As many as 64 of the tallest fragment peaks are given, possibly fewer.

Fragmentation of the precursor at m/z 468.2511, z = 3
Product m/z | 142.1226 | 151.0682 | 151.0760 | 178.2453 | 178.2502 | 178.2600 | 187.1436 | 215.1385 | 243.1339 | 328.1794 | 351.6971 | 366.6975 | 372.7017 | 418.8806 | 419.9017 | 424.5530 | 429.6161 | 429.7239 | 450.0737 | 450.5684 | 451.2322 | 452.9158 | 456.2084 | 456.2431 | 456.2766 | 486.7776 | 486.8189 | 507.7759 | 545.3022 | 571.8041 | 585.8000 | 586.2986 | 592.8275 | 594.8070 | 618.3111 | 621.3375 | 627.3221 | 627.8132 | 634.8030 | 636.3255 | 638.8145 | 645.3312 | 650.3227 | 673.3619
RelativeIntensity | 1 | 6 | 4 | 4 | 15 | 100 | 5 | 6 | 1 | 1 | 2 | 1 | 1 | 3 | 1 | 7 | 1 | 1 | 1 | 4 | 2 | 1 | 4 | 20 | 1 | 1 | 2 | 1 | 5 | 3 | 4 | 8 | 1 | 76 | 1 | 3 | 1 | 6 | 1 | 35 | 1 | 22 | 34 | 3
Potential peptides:
1. LTSRSNAQRQEI - 0.99
Modifications: none; Elemental formula: C56H99N21O21; Calculated monoisotopic mass: 1401.7324 Da; Precursor mass error: -0.7 ppm; Explained intensity: 45%; Bond coverage: 9 of 11; Species: Homo sapiens; Neutral mass: 1401.731 Da
Peak assignments: {"673.3619": "y5", "372.7017": "y6^2+", "594.8070": "y10^2+", "645.3312": "y11^2+", "215.1385": "b2", "545.3022": "b5", "429.7239": "b8^2+", "507.7759": "b9^2+", "571.8041": "b10^2+", "636.3255": "b11^2+", "243.1339": "y2-H2O", "328.1794": "y5-H2O^2+", "585.8000": "y10-H2O^2+", "586.2986": "y10-NH3^2+", "627.3221": "b11-H2O^2+", "627.8132": "b11-NH3^2+", "187.1436": "a2"}

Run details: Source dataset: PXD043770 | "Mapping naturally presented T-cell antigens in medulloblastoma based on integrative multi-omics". Sample organism: Homo sapiens. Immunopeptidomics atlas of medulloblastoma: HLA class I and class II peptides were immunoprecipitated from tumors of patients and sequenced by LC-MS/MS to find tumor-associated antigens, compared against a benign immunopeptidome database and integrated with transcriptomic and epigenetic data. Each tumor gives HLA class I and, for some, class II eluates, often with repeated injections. Experimental condition: material: brain tumor tissue; clinical group: medulloblastoma; extract: HLA class I immunoprecipitation (W6/32). The peptides were measured without protease digestion. Measured on Orbitrap Fusion Lumos (CID).